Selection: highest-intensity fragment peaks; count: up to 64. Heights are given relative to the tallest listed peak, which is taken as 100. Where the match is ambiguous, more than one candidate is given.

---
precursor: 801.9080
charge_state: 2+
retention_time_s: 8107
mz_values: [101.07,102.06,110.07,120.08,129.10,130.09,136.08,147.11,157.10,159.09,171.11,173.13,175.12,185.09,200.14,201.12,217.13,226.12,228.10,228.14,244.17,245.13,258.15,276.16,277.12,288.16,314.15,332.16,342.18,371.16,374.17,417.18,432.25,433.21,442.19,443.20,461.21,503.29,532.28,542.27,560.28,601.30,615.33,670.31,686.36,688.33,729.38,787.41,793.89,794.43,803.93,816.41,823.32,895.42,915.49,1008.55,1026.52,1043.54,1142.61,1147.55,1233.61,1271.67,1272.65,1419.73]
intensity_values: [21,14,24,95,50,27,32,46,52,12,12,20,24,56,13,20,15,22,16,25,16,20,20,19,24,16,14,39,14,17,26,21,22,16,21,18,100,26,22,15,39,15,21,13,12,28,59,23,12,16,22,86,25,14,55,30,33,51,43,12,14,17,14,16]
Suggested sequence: SPFEVQVSPEAGVQ[Deamidated]K (confident)
Molecular formula: C71H111N17O25
Explained intensity: 70%
Taxon: Homo sapiens
Precursor neutral mass: 1601.801 Da
Matched peaks: 147.11 = y(1), 276.16 = y(2), 432.25 = y(4), 503.29 = y(5), 729.38 = y(7), 816.41 = y(8), 915.49 = y(9), 1043.54 = y(10), 1142.61 = y(11), 1271.67 = y(12), 185.09 = b(2), 332.16 = b(3), 461.21 = b(4), 560.28 = b(5), 688.33 = b(6), 787.41 = b(7), 129.10 = y(1)-H2O, 130.09 = y(1)-NH3, 258.15 = y(2)-H2O, 1026.52 = y(10)-NH3, 314.15 = b(3)-H2O, 542.27 = b(5)-H2O, 157.10 = a(2), 433.21 = a(4), 532.28 = a(5), 200.14 = int VQ-CO, 217.13 = int PF-CO, 228.14 = int VQ, 245.13 = int PF, 277.12 = int FE, 374.17 = int PFE, 601.30 = int PFEVQ, 101.07 = imm(Q), 102.06 = imm(E), 120.08 = imm(F)

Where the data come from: Taxon: Homo sapiens. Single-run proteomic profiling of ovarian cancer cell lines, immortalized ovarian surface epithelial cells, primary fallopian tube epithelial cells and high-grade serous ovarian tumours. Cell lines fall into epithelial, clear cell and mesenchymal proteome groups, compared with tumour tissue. Recorded for this sample: material: cell line; strain: IOSE397. The protein sample was treated with trypsin for digestion. The fragmentation method was HCD.